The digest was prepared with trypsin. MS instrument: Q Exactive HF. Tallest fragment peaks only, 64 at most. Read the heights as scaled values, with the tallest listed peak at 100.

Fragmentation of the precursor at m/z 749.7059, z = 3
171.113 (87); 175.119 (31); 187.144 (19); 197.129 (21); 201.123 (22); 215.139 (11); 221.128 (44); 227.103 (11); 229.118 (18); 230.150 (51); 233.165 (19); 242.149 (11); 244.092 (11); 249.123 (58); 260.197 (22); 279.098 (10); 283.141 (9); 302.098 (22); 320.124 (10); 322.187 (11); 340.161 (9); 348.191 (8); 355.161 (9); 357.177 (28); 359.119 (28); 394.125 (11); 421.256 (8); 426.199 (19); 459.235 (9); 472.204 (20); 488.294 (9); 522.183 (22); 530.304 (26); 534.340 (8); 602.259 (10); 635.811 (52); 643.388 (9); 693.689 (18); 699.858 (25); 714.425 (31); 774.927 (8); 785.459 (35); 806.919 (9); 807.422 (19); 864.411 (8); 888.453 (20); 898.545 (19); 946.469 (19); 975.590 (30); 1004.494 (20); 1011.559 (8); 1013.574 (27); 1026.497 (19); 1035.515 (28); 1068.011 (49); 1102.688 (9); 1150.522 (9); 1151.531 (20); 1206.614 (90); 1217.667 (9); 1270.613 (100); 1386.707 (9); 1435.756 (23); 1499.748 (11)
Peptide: LGADDYITKPFSM[Oxidation]EELVFR [50%]; IGADDYITKPFSM[Oxidation]EELVFR [50%]
Leucine and isoleucine cannot be told apart here.
Precursor neutral mass: 2246.096 Da
Ions assigned (best match): 171.113 [b(2)+], 175.119 [y(1)+], 242.149 [b(3)+], 244.092 [internal-GAD], 302.098 [internal-ADD], 322.187 [y(2)+], 357.177 [b(4)+], 359.119 [internal-GADD], 394.125 [internal-DDY], 421.256 [y(3)+], 472.204 [b(5)+], 534.340 [y(4)+], 635.811 [y(10)++], 699.858 [y(11)++], 774.927 [y(13)-CH4SO++], 806.919 [y(13)++], 888.453 [y(14)++], 1026.497 [y(8)+], 1206.614 [y(10)-CH4SO+], 1270.613 [y(10)+], 1435.756 [y(12)-CH4SO+], 1499.748 [y(12)+]